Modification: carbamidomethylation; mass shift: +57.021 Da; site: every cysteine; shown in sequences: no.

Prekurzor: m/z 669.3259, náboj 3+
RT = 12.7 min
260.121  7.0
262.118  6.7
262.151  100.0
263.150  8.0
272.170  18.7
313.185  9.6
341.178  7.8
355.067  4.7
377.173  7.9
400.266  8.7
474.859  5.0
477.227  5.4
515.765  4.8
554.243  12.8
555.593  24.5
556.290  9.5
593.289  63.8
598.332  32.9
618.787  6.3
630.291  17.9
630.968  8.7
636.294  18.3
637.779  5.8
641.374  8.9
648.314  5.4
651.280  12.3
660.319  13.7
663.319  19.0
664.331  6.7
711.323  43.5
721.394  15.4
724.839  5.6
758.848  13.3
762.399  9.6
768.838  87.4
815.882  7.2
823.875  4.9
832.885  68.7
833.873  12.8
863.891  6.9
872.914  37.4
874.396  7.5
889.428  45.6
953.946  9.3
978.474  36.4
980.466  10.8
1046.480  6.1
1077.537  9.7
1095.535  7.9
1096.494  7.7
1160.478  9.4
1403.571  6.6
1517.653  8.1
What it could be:
1. VEIKDGQMTVQREDDSR: 99%
Modifications: none
Calculated monoisotopic mass: 2004.9535 Da
Error: +1.2 ppm
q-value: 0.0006
Source protein: Large ribosomal subunit protein uL6 (rplF, Q1D760)
Location: 43-59
Organism: Myxococcus xanthus
Order not shown by the fragments: G6-Q7, M8-D14, S16-R17
Identified fragments:
y2: 262.15
y3: 377.17
y10++: 618.79
y12++: 711.32
y13++: 768.84
y14++: 832.89
y14+++: 555.59
y15++: 889.43
y15+++: 593.29
y16++: 953.95
b15++: 872.91
y14-H2O++: 823.88
precursor-H2O+++: 663.32
Likely co-fragmented peptide: TGTVSEVSVNSEK, charge 2, m/z 668.83; its peaks: b3 260.12, y4 477.23, y7 762.40, y9 978.47, y10 1077.54

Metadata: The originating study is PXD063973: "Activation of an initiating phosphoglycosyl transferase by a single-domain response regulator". The sample under study is from Myxococcus xanthus DK 1622. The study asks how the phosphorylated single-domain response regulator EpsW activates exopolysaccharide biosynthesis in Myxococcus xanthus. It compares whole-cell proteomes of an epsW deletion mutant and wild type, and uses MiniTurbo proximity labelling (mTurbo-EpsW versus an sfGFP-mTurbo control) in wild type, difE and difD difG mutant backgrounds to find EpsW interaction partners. Sample details: strain: DK1622 background; material: cells. The peptides come from proteins digested with trypsin. Recorded with HCD fragmentation (instrument: Orbitrap Exploris 480).